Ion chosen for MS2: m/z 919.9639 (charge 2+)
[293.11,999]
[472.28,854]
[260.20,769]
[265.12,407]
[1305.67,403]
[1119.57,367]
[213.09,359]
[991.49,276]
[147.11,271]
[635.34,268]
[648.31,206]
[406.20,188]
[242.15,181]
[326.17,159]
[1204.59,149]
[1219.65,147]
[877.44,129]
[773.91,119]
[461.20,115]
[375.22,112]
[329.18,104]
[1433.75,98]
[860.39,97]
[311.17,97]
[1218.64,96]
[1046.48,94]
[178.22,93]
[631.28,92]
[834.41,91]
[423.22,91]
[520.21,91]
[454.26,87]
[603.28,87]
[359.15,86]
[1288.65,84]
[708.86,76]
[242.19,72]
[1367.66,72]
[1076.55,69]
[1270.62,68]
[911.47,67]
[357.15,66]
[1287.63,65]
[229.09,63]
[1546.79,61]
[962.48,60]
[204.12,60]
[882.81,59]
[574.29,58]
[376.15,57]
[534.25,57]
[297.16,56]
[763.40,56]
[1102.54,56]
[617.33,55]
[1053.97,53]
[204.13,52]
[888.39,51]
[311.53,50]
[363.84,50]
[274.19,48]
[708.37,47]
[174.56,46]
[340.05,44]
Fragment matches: 147.11 [y1]; 213.09 [internal-PD]; 229.09 [internal-NN]; 242.15 [internal-LQ]; 242.19 [y2-H2O]; 260.20 [y2]; 265.12 [a2]; 293.11 [b2]; 311.17 [internal-LQS-H2O]; 326.17 [internal-PDL]; 329.18 [internal-LQS]; 357.15 [internal-NNQ]; 375.22 [y3]; 376.15 [internal-YPD]; 406.20 [b3]; 454.26 [y4-H2O]; 472.28 [y4]; 520.21 [internal-NNQY]; 534.25 [b4]; 603.28 [b5-H2O]; 617.33 [y5-H2O]; 635.34 [y5]; 708.37 [y12-H2O++]; 708.86 [y12-NH3++]; 763.40 [y6]; 773.91 [y13++]; 877.44 [y7]; 991.49 [y8]; 1102.54 [y9-NH3]; 1119.57 [y9]; 1204.59 [b10]; 1218.64 [y10]; 1288.65 [y11-NH3]; 1305.67 [y11]; 1367.66 [b11]; 1433.75 [y12]
Best match: YELQSVKNNQYPDLK (99%)
Mods: none
Theoretical neutral mass: 1837.9210 Da
Intensity explained: 78%
Bonds covered: 13 of 14
Protein's organism: Flavobacterium johnsoniae

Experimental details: The origin of the sample is Flavobacterium johnsoniae UW101. Sample details: strain: UW101; extract: SDS-PAGE gel bands, trypsin digest. Cleavage enzyme: trypsin. Mass spectrometer used: Orbitrap Fusion Lumos.